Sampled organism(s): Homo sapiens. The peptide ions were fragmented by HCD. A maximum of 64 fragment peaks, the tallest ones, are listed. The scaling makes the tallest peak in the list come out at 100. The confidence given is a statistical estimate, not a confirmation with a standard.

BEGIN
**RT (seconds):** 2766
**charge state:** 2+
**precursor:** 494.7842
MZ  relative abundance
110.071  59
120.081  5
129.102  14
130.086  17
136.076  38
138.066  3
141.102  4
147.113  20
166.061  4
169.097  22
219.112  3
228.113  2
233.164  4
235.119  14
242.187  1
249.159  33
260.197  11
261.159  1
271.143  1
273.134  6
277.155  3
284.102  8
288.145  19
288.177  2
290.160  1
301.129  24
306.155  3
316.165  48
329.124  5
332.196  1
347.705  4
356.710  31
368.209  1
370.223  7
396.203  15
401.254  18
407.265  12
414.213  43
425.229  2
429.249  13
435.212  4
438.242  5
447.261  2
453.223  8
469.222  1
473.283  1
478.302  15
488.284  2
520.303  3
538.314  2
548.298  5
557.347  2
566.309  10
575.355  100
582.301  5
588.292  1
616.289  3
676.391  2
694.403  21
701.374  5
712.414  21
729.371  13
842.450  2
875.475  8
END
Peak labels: 147.11: y1+, 260.20: y2+, 407.27: y3+, 478.30: y4+, 575.36: y5+, 712.41: y6+, 356.71: y6++, 875.48: y7+, 438.24: y7++, 277.16: b2+, 414.21: b3+, 582.30: b5+, 729.37: b6+, 842.45: b7+, 129.10: y1-H2O+, 130.09: y1-NH3+, 242.19: y2-H2O+, 396.20: b3-H2O+, 249.16: a2+, 701.37: a6+, 141.10: internal-PA-CO, 169.10: internal-PA, 219.11: internal-AF, 233.16: internal-FI-CO, 235.12: internal-HP, 261.16: internal-FI, 273.13: internal-YH-CO, 301.13: internal-YH, 306.16: internal-HPA, 316.17: internal-PAF, 332.20: internal-AFI, 429.25: internal-PAFI, 453.22: internal-HPAF, 469.22: internal-YHPA, 110.07: immonium H, 120.08: immonium F, 136.08: immonium Y
Plausible peptides:
  IYHPAFIK (confident, 99%)
Formula: C50H73N11O10
Precursor error: -0.3 ppm
Bond coverage: 7 of 7
Source protein: CMP-N-acetylneuraminate-beta-galactosamide-alpha-2,3-sialyltransferase 1 (ST3GAL1, Q11201)
Protein positions: 246-253
Measured neutral mass: 987.554 Da
Order taken from the database: none